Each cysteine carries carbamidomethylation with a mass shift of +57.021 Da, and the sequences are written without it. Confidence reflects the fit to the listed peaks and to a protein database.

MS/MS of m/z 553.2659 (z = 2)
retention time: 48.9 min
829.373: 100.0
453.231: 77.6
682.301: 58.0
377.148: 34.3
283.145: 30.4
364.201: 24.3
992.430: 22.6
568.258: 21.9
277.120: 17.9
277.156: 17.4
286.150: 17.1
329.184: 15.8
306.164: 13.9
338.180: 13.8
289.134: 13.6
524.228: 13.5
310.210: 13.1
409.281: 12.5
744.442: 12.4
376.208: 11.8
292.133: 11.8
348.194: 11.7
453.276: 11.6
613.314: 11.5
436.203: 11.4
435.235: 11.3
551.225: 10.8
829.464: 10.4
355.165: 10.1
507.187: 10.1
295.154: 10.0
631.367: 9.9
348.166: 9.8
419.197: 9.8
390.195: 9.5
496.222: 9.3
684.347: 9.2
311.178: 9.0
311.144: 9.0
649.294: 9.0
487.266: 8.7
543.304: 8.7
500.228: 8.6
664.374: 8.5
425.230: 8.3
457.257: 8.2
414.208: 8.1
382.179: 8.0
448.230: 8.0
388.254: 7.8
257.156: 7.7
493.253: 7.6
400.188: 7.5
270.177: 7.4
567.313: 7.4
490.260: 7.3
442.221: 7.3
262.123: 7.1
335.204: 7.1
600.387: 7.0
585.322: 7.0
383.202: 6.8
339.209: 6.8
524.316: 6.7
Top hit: LYFNDFMR [confident]
PTMs: none
Chemical formula: C52H72N12O13S
Monoisotopic mass: 1104.5063 Da
Precursor error: +9.9 ppm
Share of listed intensity explained: 41%
Backbone bonds with an ion: 6 of 7
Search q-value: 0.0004
Protein's organism: Hordeum vulgare
Precursor neutral mass: 1104.517 Da
Explained peaks:
829.373: 100.0 y6
453.231: 77.6 y3
682.301: 58.0 y5
377.148: 34.3 internal FND
283.145: 30.4 none
364.201: 24.3 none
992.430: 22.6 y7
568.258: 21.9 y4
277.120: 17.9 none
277.156: 17.4 b2
286.150: 17.1 none
329.184: 15.8 none
306.164: 13.9 y2
338.180: 13.8 none
289.134: 13.6 y2-17
524.228: 13.5 none
310.210: 13.1 none
409.281: 12.5 none
744.442: 12.4 none
376.208: 11.8 none
292.133: 11.8 none
348.194: 11.7 none
453.276: 11.6 none
613.314: 11.5 none
436.203: 11.4 y3-17
435.235: 11.3 none
551.225: 10.8 y4-17
829.464: 10.4 none
355.165: 10.1 none
507.187: 10.1 none
295.154: 10.0 none
631.367: 9.9 none
348.166: 9.8 none
419.197: 9.8 none
390.195: 9.5 none
496.222: 9.3 none
684.347: 9.2 none
311.178: 9.0 none
311.144: 9.0 none
649.294: 9.0 none
487.266: 8.7 none
543.304: 8.7 none
500.228: 8.6 none
664.374: 8.5 none
425.230: 8.3 none
457.257: 8.2 none
414.208: 8.1 none
382.179: 8.0 none
448.230: 8.0 none
388.254: 7.8 none
257.156: 7.7 none
493.253: 7.6 none
400.188: 7.5 none
270.177: 7.4 none
567.313: 7.4 none
490.260: 7.3 none
442.221: 7.3 none
262.123: 7.1 none
335.204: 7.1 none
600.387: 7.0 none
585.322: 7.0 none
383.202: 6.8 none
339.209: 6.8 none
524.316: 6.7 none

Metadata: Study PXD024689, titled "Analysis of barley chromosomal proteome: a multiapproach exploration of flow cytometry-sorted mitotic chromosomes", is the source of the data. The sample originates from Hordeum vulgare. Sample details: strain: Morex. For digestion, trypsin was used. MS instrument: maXis.